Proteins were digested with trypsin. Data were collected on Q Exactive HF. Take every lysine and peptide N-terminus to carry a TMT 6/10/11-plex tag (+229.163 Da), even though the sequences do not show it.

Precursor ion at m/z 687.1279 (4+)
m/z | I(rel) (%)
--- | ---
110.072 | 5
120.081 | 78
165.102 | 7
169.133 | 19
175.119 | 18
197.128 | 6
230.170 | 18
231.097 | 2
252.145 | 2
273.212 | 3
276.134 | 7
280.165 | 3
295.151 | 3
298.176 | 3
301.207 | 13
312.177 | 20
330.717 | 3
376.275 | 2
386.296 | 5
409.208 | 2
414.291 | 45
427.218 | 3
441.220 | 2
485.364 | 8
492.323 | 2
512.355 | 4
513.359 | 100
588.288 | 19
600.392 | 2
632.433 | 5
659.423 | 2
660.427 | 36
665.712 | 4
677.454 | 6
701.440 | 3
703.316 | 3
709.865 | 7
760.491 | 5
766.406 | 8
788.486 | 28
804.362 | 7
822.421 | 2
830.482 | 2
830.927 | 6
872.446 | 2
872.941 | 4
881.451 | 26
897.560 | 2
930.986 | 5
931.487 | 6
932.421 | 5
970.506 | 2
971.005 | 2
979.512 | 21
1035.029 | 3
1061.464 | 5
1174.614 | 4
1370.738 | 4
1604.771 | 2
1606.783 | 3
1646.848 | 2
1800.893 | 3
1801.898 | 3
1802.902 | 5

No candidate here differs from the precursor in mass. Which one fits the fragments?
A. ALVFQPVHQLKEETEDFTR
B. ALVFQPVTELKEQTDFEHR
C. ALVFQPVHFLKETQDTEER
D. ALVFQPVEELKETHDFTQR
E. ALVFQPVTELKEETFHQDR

Option B. Compare the matched b and y ions: 9 for A, 19 for B, 9 for C, 9 for D and 14 for E.

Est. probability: 0.99
Labelled peaks: 110.07 is imm(H) | 120.08 is imm(F) | 169.13 is int PV-CO | 175.12 is y1 | 197.13 is int PV | 230.17 is tag ion | 231.10 is int TE | 273.21 is a1 | 276.13 is int FQ | 280.17 is int PVT-H2O | 295.15 is y2-NH3 | 298.18 is int PVT | 301.21 is b1 | 312.18 is y2 | 386.30 is a2 | 414.29 is b2 | 427.22 is int PVTE | 441.22 is y3 | 485.36 is a3 | 513.36 is b3 | 588.29 is y4 | 600.39 is int ELK | 632.43 is a4 | 660.43 is b4 | 701.44 is int TELK | 703.32 is y5 | 709.87 is y9^2+ | 760.49 is a5 | 766.41 is y10^2+ | 788.49 is b5 | 804.36 is y6 | 822.42 is y11-NH3^2+ | 830.93 is y11^2+ | 872.45 is y12-H2O^2+ | 872.94 is y12-NH3^2+ | 881.45 is y12^2+ | 897.56 is int PVTELK | 930.99 is y13^2+ | 931.49 is y13^2+ isotope | 932.42 is y7 | 970.51 is y14-H2O^2+ | 971.01 is y14-NH3^2+ | 979.51 is y14^2+ | 1035.03 is y15-NH3^2+ | 1061.46 is y8